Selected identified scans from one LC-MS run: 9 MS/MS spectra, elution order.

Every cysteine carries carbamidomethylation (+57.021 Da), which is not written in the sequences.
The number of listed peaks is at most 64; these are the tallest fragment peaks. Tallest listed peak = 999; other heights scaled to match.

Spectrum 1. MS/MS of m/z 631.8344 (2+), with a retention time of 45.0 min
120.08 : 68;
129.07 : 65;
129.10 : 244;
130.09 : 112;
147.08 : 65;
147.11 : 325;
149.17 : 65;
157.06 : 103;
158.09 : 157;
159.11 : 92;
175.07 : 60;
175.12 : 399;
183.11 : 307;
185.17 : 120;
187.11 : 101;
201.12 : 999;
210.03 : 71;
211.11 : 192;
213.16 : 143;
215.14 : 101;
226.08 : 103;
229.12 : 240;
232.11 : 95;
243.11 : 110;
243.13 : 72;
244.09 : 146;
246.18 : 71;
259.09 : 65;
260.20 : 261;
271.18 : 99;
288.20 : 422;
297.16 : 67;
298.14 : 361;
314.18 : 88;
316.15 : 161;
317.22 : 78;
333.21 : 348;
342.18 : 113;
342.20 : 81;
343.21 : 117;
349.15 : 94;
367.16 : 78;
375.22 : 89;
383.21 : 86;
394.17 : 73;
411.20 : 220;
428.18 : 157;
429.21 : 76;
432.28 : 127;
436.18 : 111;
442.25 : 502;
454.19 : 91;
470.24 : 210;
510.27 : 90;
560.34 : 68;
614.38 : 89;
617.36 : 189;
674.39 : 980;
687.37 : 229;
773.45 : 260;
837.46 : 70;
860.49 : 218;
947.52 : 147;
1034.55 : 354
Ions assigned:
y1 147.11
y2 246.18
y3 333.21
y4 432.28
y6 560.34
y7 617.36
y8 674.39
y9 773.45
y10 860.49
y11 947.52
y12 1034.55
b2 229.12
b3 316.15
y1-H2O 129.10
y1-NH3 130.09
b2-H2O 211.11
b3-H2O 298.14
a2 201.12
internal GA 129.07
internal SS-CO 147.08
internal SS-H2O 157.06
internal VS-CO 159.11
internal SS 175.07
internal VS 187.11
internal GGGA 243.11
Leading candidate: EVSSSVGGGAVSVK
Reliability: 0.99
Other possibilities: none
Modifications: none | Protein: Nucleoid-associated protein HMPREF0397_1747 (HMPREF0397_1747, D5REW2)

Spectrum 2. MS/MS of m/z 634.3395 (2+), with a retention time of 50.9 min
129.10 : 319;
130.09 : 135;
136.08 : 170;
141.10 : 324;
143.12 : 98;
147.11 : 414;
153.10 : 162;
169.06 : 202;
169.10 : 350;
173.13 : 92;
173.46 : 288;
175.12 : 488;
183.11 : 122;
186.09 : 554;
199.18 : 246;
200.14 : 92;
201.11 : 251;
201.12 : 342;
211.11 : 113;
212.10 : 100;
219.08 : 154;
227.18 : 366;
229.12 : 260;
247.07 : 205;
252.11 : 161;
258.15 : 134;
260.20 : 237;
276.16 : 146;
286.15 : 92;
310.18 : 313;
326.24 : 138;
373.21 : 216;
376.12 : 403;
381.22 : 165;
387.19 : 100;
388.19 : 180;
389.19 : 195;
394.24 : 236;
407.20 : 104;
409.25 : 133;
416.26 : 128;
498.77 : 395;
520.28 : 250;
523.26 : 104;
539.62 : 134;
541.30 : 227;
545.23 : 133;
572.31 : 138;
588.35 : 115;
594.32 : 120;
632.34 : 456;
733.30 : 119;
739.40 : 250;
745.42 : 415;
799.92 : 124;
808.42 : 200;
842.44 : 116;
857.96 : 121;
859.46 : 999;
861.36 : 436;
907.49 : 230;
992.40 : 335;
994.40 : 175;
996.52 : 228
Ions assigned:
y1 175.12
y3 416.26
y5 632.34
y6 745.42
y7 859.46
y8 996.52
y8++ 498.77
b5 523.26
y2-NH3 286.15
y7-NH3 842.44
Leading candidate: ASLHNISEIQR
Reliability: 0.99
Other possibilities: none
Modifications: none | Protein: DNA ligase (ligA, Q8RI94)
Looks chimeric with: EVMPAPTPAPEK [z=2] - y1 147.11, b2 229.12, y2 276.16, y3 373.21, y5 541.30, y7 739.40, y9 907.49

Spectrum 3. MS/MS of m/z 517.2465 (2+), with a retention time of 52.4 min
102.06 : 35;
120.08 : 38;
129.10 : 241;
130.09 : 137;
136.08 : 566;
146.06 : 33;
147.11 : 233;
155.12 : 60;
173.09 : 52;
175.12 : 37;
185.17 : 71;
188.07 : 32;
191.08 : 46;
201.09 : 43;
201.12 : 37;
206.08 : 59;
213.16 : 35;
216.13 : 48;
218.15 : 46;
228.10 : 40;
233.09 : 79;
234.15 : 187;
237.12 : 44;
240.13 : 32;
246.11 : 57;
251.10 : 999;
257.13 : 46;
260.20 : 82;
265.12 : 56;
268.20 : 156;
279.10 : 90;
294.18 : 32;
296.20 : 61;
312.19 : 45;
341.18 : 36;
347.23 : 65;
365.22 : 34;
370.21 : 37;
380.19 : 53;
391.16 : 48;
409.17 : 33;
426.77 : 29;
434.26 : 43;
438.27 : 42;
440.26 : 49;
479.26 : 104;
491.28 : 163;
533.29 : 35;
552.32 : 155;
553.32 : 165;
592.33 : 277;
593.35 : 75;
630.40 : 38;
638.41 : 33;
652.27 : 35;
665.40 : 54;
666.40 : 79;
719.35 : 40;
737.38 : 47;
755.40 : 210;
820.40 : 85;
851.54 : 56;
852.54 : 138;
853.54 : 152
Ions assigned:
y1 147.11
y2 234.15
y3 347.23
y4 434.26
y5 491.28
y6 592.33
y7 755.40
b2 279.10
y1-H2O 129.10
y1-NH3 130.09
y2-H2O 216.13
y7-H2O 737.38
a2 251.10
internal SL 201.12
internal TGS-H2O 228.10
internal YT-CO 237.12
internal TGS 246.11
internal YT 265.12
internal YTGS 409.17
imm(Y) 136.08
Leading candidate: DYYTGSLSK
Reliability: 0.99
Other possibilities: none
Modifications: none | Protein: TonB-dependent receptor plug domain protein (HMPREF0397_0113, D5RA78)

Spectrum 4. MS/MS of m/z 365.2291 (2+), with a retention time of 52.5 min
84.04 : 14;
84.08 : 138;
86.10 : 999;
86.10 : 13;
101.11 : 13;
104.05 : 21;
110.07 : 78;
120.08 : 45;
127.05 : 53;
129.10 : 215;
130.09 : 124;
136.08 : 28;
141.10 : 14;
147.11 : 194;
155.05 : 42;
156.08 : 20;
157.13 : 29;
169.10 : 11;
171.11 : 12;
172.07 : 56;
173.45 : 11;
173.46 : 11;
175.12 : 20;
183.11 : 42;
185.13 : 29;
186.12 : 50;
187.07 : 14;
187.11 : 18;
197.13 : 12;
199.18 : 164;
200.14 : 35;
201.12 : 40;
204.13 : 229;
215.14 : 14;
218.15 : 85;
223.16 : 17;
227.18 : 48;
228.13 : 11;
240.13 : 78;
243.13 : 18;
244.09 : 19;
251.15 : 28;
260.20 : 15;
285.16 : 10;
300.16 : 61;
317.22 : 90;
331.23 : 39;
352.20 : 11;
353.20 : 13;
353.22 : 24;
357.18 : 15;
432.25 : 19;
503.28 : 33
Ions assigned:
y1 147.11
y2 204.13
y3 317.22
y4 432.25
y5 503.28
b2 227.18
y1-H2O 129.10
y1-NH3 130.09
y2-H2O 186.12
y2-NH3 187.11
a2 199.18
internal IA-CO 157.13
internal IG 171.11
internal IA 185.13
internal AD 187.07
internal IAD 300.16
internal ADIG 357.18
imm(K-NH3) 84.08
imm(L/I) 86.10
imm(K) 101.11
Leading candidate: LIADIGK
Reliability: 0.98
Other possibilities: none
Modifications: none | Protein: Uncharacterized protein (HMPREF0397_0997, D5RCR2)

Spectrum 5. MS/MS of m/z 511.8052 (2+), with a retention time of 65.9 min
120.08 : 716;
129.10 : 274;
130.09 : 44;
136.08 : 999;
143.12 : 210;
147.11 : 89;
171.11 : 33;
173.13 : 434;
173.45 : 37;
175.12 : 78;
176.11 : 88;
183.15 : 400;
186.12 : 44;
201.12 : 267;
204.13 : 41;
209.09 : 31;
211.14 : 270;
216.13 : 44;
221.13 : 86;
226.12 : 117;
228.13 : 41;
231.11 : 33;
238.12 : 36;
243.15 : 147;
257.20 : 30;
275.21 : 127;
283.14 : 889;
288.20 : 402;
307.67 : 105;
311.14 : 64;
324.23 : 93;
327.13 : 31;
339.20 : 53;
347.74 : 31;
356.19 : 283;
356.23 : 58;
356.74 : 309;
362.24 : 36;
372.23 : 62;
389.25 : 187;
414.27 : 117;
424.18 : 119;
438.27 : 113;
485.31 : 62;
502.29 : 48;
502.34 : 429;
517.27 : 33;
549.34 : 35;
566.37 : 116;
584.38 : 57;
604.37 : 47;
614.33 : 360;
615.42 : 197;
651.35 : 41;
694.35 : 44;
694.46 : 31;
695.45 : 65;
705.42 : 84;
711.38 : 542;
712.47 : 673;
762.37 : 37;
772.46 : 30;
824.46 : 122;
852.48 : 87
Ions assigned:
y1 147.11
y2 275.21
y3 389.25
y4 502.34
y5 615.42
y6 712.47
y6++ 356.74
b2 311.14
y1-H2O 129.10
y1-NH3 130.09
y2-H2O 257.20
y3-NH3 372.23
y4-NH3 485.31
y6-NH3 695.45
a2 283.14
internal PI-CO 183.15
internal PI 211.14
internal LN 228.13
internal NK 243.15
internal PIL 324.23
internal LNK 356.23
internal PILN 438.27
internal PILNK 566.37
imm(F) 120.08
imm(Y) 136.08
Leading candidate: YFPILNKK
Reliability: 0.99
Other possibilities: none
Modifications: none | Protein: Glycine--tRNA ligase beta subunit (glyS, Q8RH44)
Looks chimeric with: SILPPNDIR [z=2] - y1 175.12, b2 201.12, y2 288.20, y4 517.27, y5 614.33, y6 711.38, y7 824.46

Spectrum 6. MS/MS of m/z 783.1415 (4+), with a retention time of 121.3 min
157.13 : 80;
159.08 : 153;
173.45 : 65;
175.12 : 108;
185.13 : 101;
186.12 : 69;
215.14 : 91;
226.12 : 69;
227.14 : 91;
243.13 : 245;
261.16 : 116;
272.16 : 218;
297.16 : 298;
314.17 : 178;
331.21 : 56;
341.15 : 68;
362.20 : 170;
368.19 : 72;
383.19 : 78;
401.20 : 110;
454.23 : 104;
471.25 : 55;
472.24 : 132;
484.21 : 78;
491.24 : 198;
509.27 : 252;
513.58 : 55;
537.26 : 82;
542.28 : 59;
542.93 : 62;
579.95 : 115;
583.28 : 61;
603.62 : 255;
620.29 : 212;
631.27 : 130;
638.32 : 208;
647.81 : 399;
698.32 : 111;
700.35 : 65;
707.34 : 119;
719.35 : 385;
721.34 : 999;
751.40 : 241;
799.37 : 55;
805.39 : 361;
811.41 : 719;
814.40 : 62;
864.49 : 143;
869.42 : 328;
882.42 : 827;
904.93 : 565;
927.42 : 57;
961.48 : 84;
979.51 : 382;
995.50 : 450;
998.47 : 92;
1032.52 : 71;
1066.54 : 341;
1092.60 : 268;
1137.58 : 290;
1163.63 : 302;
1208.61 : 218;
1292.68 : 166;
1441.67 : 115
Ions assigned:
y1 175.12
y3 331.21
y4 491.24
y5 620.29
y6 719.35
y7 882.42
y8 995.50
y9 1066.54
y10 1137.58
y11 1208.61
b5 698.32
b6 811.41
b9++ 583.28
b10++ 647.81
b11 1441.67
b11++ 721.34
b12+++ 513.58
b13++ 805.39
b13+++ 537.26
b14++ 869.42
b14+++ 579.95
b15++ 904.93
b15+++ 603.62
b16++ 961.48
b18++ 1032.52
internal AL-CO 157.13
internal AL 185.13
internal PQ 226.12
internal PAQ 297.16
internal PAQA 368.19
internal PQEE 484.21
internal PQEEF 631.27
Leading candidate: RFCPHIPQEEFPAQALAAAIYVECGVR
Reliability: 0.99
Other possibilities: none
Modifications: only the fixed ones | Protein: Tyrosine phenol-lyase (tpl, Q8RHM6)

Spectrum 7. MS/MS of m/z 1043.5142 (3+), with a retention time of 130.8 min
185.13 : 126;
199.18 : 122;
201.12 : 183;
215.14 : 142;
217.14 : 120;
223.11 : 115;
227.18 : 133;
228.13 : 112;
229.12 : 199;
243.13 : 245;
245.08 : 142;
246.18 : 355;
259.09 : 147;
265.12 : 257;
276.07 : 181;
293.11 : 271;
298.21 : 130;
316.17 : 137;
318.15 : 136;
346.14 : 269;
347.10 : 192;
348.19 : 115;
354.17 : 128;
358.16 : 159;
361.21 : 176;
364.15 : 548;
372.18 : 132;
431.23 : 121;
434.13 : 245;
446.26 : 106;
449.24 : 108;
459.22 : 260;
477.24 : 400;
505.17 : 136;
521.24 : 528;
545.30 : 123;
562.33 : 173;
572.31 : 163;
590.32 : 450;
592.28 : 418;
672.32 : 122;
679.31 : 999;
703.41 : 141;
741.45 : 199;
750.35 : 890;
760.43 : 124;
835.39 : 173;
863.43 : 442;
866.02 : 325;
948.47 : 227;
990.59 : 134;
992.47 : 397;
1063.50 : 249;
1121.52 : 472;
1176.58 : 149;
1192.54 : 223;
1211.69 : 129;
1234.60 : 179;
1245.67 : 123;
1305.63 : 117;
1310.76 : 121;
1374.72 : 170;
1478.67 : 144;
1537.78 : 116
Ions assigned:
y2 246.18
y3 361.21
y4 521.24
y5 592.28
y6 679.31
y7 750.35
y8 863.43
y9 992.47
y10 1121.52
y11 1234.60
y13 1478.67
b2 293.11
b3 364.15
b4 477.24
b5 590.32
b6 703.41
b7 760.43
b11 1245.67
b12 1374.72
b13 1537.78
b3-H2O 346.14
b4-H2O 459.22
b5-H2O 572.31
a2 265.12
a4 449.24
a5 562.33
internal AL 185.13
internal LL-CO 199.18
internal ID-CO 201.12
internal EL-CO 215.14
internal LL 227.18
internal ID 229.12
internal EL 243.13
internal DE 245.08
internal EE 259.09
internal CD 276.07
internal ALL 298.21
internal ACD 347.10
internal YAL 348.19
internal ELE-H2O 354.17
internal LDE 358.16
internal ELE 372.18
internal SACD 434.13
Leading candidate: EYALLIGIDKEEYLDELEELASACDVK
Reliability: 0.99
Other possibilities: none
Modifications: only the fixed ones | Protein: GTPase HflX (hflX, D5RDR1)

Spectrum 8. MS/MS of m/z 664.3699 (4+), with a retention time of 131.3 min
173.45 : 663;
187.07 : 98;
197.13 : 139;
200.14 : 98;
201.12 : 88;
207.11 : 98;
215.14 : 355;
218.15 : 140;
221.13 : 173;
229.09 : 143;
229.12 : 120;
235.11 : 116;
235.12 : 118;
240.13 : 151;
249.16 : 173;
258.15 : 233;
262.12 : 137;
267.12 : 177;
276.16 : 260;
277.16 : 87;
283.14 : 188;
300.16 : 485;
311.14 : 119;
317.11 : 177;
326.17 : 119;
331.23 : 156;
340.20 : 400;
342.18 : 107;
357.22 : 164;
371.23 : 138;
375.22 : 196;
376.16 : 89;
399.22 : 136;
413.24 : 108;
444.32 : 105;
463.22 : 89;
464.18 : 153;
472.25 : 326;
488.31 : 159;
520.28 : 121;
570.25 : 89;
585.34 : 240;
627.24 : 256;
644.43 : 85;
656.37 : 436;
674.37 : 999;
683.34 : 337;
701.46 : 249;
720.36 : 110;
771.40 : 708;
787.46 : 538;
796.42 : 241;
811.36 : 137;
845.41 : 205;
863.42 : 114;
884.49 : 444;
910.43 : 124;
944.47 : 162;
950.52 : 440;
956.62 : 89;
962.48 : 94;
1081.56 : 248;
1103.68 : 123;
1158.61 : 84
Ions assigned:
y2 218.15
y3 331.23
y4 444.32
y6 644.43
y7 701.46
y10 956.62
y11 1103.68
b5 570.25
b6 683.34
b7 796.42
y2-H2O 200.14
y2-NH3 201.12
Leading candidate: NDKPDLIYASSPHLFAALGSLILAK
Reliability: 0.90
Other possibilities: none
Modifications: none | Protein: Glycosyltransferase, group 1 family protein (HMPREF0397_1952, D5RFG7)

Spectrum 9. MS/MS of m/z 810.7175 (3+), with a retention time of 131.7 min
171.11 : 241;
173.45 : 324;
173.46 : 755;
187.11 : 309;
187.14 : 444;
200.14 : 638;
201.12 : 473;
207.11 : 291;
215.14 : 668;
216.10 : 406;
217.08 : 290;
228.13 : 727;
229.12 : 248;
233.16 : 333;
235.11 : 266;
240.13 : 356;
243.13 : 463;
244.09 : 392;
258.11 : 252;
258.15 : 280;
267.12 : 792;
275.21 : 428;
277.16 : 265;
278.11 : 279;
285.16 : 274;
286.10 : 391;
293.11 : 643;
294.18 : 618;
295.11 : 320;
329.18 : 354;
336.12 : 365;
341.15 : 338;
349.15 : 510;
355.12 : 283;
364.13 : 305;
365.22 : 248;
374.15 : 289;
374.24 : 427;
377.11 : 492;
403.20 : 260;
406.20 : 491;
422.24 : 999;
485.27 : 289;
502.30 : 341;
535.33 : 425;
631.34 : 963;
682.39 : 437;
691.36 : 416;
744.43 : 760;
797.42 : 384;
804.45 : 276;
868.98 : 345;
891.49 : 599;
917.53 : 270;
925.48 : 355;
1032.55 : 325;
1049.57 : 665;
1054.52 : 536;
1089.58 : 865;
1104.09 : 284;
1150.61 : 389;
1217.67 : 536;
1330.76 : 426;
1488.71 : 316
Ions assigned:
y2 294.18
y3 365.22
y4 422.24
y5 535.33
y6 682.39
y7 797.42
y8 925.48
y9 1054.52
y13 1488.71
b2 295.11
y2-NH3 277.16
b3-H2O 364.13
a2 267.12
internal SVA-H2O 240.13
internal SVA 258.15
internal YGD 336.12
internal AYN 349.15
Leading candidate: MYSVAYNIYGDVEQDFIGAFK
Reliability: 0.99
Other possibilities: none
Modifications: none | Protein: Organic solvent tolerance protein OstA (HMPREF0397_0253, D5RAL8)

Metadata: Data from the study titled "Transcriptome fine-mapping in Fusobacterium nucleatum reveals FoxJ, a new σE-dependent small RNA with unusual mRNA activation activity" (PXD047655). Source species: Fusobacterium nucleatum subsp. nucleatum ATCC 23726. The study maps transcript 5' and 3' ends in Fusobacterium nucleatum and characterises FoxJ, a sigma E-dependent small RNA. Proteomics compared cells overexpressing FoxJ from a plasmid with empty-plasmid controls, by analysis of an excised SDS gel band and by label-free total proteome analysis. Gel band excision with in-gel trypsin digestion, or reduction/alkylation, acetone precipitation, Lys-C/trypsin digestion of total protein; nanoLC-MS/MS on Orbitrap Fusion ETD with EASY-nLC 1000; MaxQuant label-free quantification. Recorded for this sample: strain: ATCC 23726; material: cells; genome: NZ_CP028109.1. enzyme=trypsin. Spectra from Orbitrap Fusion, fragmentation method HCD.